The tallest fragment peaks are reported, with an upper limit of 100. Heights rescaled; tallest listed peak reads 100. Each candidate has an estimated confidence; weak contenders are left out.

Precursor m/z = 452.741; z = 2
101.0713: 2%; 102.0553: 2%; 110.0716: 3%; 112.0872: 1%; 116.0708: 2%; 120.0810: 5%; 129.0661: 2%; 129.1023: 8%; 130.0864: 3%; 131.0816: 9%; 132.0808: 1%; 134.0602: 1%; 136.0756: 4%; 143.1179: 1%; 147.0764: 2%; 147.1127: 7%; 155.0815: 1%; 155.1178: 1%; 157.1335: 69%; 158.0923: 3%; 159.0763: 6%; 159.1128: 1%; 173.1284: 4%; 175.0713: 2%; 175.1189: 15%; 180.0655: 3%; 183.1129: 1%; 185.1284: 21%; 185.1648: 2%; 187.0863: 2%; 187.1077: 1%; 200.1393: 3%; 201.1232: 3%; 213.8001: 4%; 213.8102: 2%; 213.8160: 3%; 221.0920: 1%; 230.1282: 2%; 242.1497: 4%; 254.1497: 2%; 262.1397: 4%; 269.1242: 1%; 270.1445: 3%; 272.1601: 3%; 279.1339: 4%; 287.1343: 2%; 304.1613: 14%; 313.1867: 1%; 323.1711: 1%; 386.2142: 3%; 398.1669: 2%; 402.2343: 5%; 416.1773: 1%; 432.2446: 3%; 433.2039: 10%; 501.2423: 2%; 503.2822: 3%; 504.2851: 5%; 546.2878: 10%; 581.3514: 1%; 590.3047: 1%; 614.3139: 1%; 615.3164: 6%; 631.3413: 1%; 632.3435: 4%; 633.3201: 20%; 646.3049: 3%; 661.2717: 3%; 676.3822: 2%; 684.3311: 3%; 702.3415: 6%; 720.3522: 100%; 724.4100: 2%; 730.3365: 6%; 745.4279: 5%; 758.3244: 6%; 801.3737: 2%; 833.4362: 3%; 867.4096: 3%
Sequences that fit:
1) ALSSIEER (confidence 99%)
Mods: none; Calculated mass: 903.4662 Da; Bond coverage: 7 of 7; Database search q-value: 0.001; Observed mass: 903.467 Da
Annotation: 102.0553 Imm-E, 112.0872 Imm-R-NH3, 147.0764 internal SS-CO, 157.1335 a2, 158.0923 y1-NH3, 173.1284 internal LS-CO, 175.0713 internal SS, 175.1189 y1, 183.1129 internal LS-H2O, 185.1284 b2, 201.1232 internal LS, 254.1497 b3-H2O, 272.1601 b3, 287.1343 y2-NH3, 304.1613 y2, 416.1773 y3-NH3, 433.2039 y3, 546.2878 y4, 633.3201 y5, 702.3415 y6-H2O, 720.3522 y6, 833.4362 y7

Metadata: The sample was sourced from Nicotiana benthamiana. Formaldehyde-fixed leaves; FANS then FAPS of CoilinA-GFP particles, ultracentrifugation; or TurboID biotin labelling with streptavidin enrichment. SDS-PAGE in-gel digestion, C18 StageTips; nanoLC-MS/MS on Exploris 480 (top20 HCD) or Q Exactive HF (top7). Conditions of this sample: material: leaf; extract: streptavidin-enriched biotinylated proteins; treatment: biotin labelling; method: Q Exactive HF, top7; pooled peak list. Proteins were proteolysed with trypsin. Charge deconvolution was applied to those fragments whose charge was readable.